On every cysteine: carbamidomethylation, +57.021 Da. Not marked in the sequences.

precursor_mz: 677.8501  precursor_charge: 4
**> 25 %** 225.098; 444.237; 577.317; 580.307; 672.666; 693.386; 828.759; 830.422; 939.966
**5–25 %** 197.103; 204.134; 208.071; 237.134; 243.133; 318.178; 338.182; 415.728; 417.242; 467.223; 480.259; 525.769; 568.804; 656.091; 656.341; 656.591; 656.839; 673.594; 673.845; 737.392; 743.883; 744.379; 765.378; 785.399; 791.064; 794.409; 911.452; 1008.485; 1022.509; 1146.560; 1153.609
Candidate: SHIEIIHGYATFADGPRPTVEVNGK
Confidence in the match: 99%
PTMs: none
Chemical formula: C121H186N34O37
Precursor mass error: -0.2 ppm
Source protein: Glutathione reductase, mitochondrial (Gsr, P47791)
Stretches of unproven order: F12-D14, G15-E21, G24-K25
What each peak is:
197.103 a2
204.134 y2
225.098 b2
243.133 int IE
318.178 y3
338.182 b3
415.728 b7^2
417.242 y4
444.237 b8^2
467.223 b4
525.769 b9^2
568.804 y11-NH3^2
577.317 y11^2
580.307 b5
656.091 y24^4
656.341 y24^4 iso1
656.591 y24^4 iso2
656.839 y24^4 iso3
672.666 y19^3
673.594 precursor-NH3^4
673.845 precursor-NH3^4 iso1
693.386 b6
743.883 y14^2
744.379 y14^2 iso1
785.399 y15-H2O^2
791.064 y22^3
794.409 y15^2
828.759 y23^3
911.452 y17^2
939.966 y18^2
1008.485 y19^2
1146.560 b21^2
1153.609 y11

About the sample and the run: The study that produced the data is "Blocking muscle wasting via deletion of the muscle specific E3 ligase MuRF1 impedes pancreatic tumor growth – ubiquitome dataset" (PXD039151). Sample origin: Mus musculus. The enzyme used for digestion was trypsin. The peptide ions were fragmented by HCD; the mass spectrometer was Orbitrap Fusion Lumos.